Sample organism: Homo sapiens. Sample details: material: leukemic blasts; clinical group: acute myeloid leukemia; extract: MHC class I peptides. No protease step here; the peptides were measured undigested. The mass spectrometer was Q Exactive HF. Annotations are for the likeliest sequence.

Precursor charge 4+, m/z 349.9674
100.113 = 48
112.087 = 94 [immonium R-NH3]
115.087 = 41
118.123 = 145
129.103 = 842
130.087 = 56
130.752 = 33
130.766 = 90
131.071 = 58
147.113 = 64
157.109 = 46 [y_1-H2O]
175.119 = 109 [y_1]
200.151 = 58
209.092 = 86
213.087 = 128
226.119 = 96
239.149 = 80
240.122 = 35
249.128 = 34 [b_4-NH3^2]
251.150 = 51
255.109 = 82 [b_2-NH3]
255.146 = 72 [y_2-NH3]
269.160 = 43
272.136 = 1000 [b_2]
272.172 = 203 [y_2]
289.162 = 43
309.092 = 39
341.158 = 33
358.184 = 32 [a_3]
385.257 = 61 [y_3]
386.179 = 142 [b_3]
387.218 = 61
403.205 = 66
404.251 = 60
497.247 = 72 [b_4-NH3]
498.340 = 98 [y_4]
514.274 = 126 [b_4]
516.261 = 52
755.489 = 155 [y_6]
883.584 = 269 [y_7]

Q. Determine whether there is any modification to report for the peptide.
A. No, there is none to report.

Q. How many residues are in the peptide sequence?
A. Residues: 11.

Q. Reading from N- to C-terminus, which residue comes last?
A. R, that is, arginine.

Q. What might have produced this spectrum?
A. RDNKKTRIIPR [near certain, 99%]

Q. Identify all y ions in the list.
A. y1, y2, y3, y4, y6 and y7.

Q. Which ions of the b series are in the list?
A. b2, b3 and b4.

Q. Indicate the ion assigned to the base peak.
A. At m/z 272.136 the ion is b_2, which denotes the first 2 residues (RD), charge 1+.